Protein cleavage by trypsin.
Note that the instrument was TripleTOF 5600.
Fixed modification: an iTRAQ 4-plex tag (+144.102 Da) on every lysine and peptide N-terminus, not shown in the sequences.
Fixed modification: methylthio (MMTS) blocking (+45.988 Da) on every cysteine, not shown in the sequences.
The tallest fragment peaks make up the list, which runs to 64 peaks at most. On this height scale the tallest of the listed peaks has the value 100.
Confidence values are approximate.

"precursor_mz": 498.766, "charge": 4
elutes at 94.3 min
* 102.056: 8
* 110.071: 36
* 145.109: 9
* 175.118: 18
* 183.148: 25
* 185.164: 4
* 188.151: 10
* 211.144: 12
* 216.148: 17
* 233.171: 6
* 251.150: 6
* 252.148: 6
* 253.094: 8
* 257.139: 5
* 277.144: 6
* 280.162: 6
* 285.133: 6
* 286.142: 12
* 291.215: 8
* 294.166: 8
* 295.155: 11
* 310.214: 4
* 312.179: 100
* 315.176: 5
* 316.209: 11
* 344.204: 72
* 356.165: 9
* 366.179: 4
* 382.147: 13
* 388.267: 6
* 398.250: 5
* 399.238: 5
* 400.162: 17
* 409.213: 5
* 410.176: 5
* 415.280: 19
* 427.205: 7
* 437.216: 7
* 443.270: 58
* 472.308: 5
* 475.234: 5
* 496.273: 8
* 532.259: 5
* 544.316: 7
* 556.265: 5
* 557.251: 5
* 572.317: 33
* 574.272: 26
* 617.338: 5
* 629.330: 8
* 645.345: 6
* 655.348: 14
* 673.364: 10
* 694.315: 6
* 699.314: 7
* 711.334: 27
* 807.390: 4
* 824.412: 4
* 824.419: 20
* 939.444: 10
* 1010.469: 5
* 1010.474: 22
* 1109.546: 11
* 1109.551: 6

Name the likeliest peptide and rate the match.
AQVETPLVADIHFDHR
How sure: 0.99

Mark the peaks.
102.056 immonium E; 110.071 immonium H; 145.109 whole tag; 175.118 y1; 183.148 int. PL-CO; 188.151 a1; 211.144 int. PL; 216.148 b1; 251.150 int. IH; 253.094 int. DH; 257.139 int. HF-CO; 285.133 int. HF; 286.142 int. VAD; 294.166 y2-H2O; 295.155 y2-NH3; 310.214 int. PLV; 312.179 y2; 316.209 a2; 344.204 b2; 356.165 y5^2+; 366.179 int. DIH; 400.162 int. HFD; 410.176 y3-NH3; 415.280 a3; 427.205 y3; 437.216 int. ADIH; 443.270 b3; 496.273 int. PLVAD; 556.265 y4-H2O; 557.251 y4-NH3; 572.317 b4; 574.272 y4; 655.348 b5-H2O; 673.364 b5; 694.315 y5-NH3; 711.334 y5; 807.390 y6-NH3; 824.419 y6; 939.444 y7; 1010.474 y8; 1109.551 y9